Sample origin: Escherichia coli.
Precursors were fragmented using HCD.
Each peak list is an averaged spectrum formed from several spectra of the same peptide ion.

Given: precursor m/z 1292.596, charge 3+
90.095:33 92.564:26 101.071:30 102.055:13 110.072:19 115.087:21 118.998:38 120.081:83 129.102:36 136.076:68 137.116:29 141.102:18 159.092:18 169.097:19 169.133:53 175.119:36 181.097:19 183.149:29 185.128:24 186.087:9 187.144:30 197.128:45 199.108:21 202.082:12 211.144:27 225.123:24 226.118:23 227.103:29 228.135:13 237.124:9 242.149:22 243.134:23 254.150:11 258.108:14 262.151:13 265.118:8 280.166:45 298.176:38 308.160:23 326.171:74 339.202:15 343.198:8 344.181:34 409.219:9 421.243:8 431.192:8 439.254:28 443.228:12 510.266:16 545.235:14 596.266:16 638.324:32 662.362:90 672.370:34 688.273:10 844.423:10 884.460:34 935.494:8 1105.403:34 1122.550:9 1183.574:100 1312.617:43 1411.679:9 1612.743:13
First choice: ELTIQPGCSSGQACEN[Deamidated]ALPVTYSNVEPSDFVQTFSR (0.85)
Molecular formula: C166H255N43O60S2; Monoisotopic mass: 3874.7666 Da; Matched intensity: 45%; Backbone bonds with an ion: 11 of 35; Source protein: Signal peptidase I (lepB, P00803); Location: 164-199
Annotation: y(10) 1183.574 | Imm-F 120.081 | b(3)-18 326.171 | Imm-Y 136.076 | internal-PVT-18 280.166 | y(11) 1312.617 | internal-PVT 298.176 | y(1) 175.119 | b(3) 344.181 | y(7) 884.460 | y(5) 638.324 | Imm-Q 101.071 | b(4)-18 439.254 | b(2)-18 225.123 | b(2) 243.134 | y(4) 510.266 | internal-IQP 339.202 | a(1) 102.055 | y(2) 262.151 | y(12) 1411.679 | y(3) 409.219 | internal-TIQ 343.198